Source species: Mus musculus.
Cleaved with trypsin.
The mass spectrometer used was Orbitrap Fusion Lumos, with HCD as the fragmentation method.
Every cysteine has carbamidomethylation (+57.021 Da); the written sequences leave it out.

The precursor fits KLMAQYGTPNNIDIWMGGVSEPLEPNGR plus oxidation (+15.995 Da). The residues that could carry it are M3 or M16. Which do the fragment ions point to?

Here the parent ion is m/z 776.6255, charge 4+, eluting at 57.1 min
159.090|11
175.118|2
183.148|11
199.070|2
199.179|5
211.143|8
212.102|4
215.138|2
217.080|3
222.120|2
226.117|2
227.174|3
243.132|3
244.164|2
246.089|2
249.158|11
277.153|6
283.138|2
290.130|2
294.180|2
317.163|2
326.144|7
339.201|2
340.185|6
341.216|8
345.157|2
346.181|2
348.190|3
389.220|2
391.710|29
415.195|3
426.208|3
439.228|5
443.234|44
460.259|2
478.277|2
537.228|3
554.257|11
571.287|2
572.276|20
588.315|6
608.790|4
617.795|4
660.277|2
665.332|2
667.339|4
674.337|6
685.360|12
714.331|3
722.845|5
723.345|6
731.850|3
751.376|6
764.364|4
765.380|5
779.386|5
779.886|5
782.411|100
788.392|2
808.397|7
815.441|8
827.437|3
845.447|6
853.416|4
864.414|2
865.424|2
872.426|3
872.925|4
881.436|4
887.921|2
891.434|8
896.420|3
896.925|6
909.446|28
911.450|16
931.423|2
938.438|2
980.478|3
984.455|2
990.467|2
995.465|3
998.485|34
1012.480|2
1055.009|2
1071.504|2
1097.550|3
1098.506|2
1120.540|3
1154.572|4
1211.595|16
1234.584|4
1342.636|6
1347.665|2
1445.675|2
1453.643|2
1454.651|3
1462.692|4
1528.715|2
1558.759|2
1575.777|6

The ion evidence from b6 at 751.376, b7 at 808.397 and b8 at 909.446 matches a modified M3 and not a modification on M16. The peptide is KLM[+15.9949]AQYGTPNNIDIWMGGVSEPLEPNGR; the site is M3.

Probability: 0.99
Annotation:
m/z 782.411: y7
m/z 443.234: y4
m/z 998.485: y9
m/z 391.710: y7²⁺
m/z 909.446: b8
m/z 572.276: y5
m/z 911.450: y8
m/z 1211.595: y12
m/z 685.360: y6
m/z 554.257: PNNID internal
m/z 159.090: imm W
m/z 183.148: PL-CO internal
m/z 891.434: b8-H2O
m/z 211.143: PL internal
m/z 326.144: PNN internal
m/z 808.397: b7
m/z 845.447: b8-CH4SO
m/z 340.185: EPL internal
m/z 751.376: b6
m/z 588.315: b5
m/z 723.345: b13-H2O²⁺ 13C
m/z 1575.777: b14
m/z 674.337: b12²⁺
m/z 1342.636: y13
m/z 722.845: b13-H2O²⁺
m/z 779.886: b14-H2O²⁺ 13C
m/z 439.228: PNNI internal
m/z 779.386: b14-H2O²⁺
m/z 765.380: y7-NH3
m/z 881.436: b15²⁺
m/z 617.795: b11²⁺
m/z 1234.584: b11
m/z 212.102: PN internal
m/z 1462.692: b13
m/z 667.339: PNNIDI internal
m/z 608.790: b11-H2O²⁺
m/z 872.925: b15-NH3²⁺
m/z 1154.572: y11
m/z 731.850: b13²⁺
m/z 1120.540: b10
m/z 415.195: DIW internal
m/z 426.208: y4-NH3
m/z 980.478: y9-H2O
m/z 243.132: LE internal
m/z 995.465: b18-NH3²⁺
m/z 217.080: SE internal
m/z 872.426: b15-H2O²⁺
m/z 1097.550: y10
m/z 788.392: b14²⁺
m/z 215.138: LE-CO internal
m/z 1528.715: y14
m/z 1347.665: b12
m/z 199.070: SE-H2O internal
m/z 175.118: y1
m/z 938.438: b16-NH3²⁺
m/z 665.332: b12-H2O²⁺
m/z 1558.759: b14-NH3
m/z 1445.675: b13-NH3
m/z 460.259: b4
m/z 571.287: b5-NH3
m/z 246.089: MGG internal
m/z 346.181: y3
m/z 222.120: y4²⁺
m/z 389.220: b3
m/z 345.157: MGGV internal